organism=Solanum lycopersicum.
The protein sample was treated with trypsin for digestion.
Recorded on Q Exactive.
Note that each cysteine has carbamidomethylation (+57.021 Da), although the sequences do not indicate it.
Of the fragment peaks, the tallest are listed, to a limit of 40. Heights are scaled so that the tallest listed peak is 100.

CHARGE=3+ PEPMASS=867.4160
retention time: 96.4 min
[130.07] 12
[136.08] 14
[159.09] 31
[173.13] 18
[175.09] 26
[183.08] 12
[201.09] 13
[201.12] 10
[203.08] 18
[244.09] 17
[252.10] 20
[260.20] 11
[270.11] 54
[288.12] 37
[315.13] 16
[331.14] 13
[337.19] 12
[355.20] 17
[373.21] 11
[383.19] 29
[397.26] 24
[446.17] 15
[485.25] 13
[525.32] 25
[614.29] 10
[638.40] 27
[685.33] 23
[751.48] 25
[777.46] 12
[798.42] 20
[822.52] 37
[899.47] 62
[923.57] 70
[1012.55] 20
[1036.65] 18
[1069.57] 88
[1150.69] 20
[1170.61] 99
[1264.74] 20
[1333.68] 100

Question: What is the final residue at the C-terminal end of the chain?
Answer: K, that is, lysine.

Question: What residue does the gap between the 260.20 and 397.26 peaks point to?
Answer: With a residue mass of 137.06, histidine (H) matches the gap of 137.06.

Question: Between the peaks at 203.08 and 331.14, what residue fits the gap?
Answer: The observed gap, 128.06, agrees with the residue mass of glutamine (Q), 128.06.

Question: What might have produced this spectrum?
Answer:
1) MAQDATDEGGSSWNNLTALIQHIK (0.99)

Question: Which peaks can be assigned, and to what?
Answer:
- y8, 923.57
- y7, 822.52
- immonium W, 159.09
- y5, 638.40
- a2, 175.09
- y4, 525.32
- y6, 751.48
- y3, 397.26
- y11, 1264.74
- y10, 1150.69
- y9, 1036.65
- b2, 203.08
- internal-EGG, 244.09
- internal-AQD, 315.13
- b4, 446.17
- b3, 331.14
- y2, 260.20
Likely also present: EASIYTGITIAEYFR (2+, m/z 867.44): b2 201.09, b3 288.12, y3 485.25, y4 614.29, y5 685.33, y6 798.42, y7 899.47, y8 1012.55, y9 1069.57, y10 1170.61, y11 1333.68